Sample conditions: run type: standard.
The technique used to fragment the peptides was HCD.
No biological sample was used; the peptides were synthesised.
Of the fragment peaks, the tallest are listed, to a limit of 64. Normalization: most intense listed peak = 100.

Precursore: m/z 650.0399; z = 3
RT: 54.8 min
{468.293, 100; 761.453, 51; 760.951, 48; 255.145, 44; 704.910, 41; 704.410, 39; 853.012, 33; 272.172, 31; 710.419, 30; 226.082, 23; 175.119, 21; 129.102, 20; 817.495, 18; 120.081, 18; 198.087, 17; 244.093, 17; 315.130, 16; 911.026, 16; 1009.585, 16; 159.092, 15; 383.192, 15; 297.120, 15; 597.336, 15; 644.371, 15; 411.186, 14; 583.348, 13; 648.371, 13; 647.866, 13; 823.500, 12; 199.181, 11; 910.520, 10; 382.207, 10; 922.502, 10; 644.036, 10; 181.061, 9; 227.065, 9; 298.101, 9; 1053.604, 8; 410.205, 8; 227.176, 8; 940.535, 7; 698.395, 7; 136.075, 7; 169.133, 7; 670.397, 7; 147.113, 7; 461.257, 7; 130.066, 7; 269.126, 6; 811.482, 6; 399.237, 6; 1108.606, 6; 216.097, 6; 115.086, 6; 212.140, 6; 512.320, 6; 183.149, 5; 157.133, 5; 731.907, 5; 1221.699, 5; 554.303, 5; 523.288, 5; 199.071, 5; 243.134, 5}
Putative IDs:
- QDALLLERWILEPVPR	0.99
PTMs: none
Calculated mass: 1947.0942 Da
Cleavages seen: 14 of 15
Stretches of unproven order: P13-V14
Peak assignments:
{468.293, 100 y4; 761.453, 51 y12++ isotope; 760.951, 48 y12++; 255.145, 44 y2-NH3; 704.910, 41 y11++ isotope; 704.410, 39 y11++; 853.012, 33 y14++; 272.172, 31 y2; 710.419, 30 y6; 226.082, 23 b2-H2O; 175.119, 21 y1; 129.102, 20 ?; 817.495, 18 y13++; 120.081, 18 ?; 198.087, 17 ?; 244.093, 17 b2; 315.130, 16 b3; 911.026, 16 y15++ isotope; 1009.585, 16 y8; 159.092, 15 imm. W; 383.192, 15 ?; 297.120, 15 b3-H2O; 597.336, 15 y5; 644.371, 15 p-H2O+++ isotope; 411.186, 14 b4-NH3; 583.348, 13 y9++; 648.371, 13 y10++ isotope; 647.866, 13 y10++; 823.500, 12 y7; 199.181, 11 LL-CO internal; 910.520, 10 y15++; 382.207, 10 ?; 922.502, 10 b8-NH3; 644.036, 10 p-H2O+++; 181.061, 9 ?; 227.065, 9 b2-NH3; 298.101, 9 b3-NH3; 1053.604, 8 ?; 410.205, 8 b4-H2O; 227.176, 8 LL internal; 940.535, 7 ?; 698.395, 7 ?; 136.075, 7 ?; 169.133, 7 ?; 670.397, 7 ?; 147.113, 7 ?; 461.257, 7 b8-H2O++; 130.066, 7 ?; 269.126, 6 ?; 811.482, 6 ?; 399.237, 6 LER internal; 1108.606, 6 ?; 216.097, 6 a2; 115.086, 6 ?; 212.140, 6 ?; 512.320, 6 LLER internal; 183.149, 5 ?; 157.133, 5 ?; 731.907, 5 b12-H2O++; 1221.699, 5 ?; 554.303, 5 b9-H2O++; 523.288, 5 b5-H2O; 199.071, 5 ?; 243.134, 5 LE internal}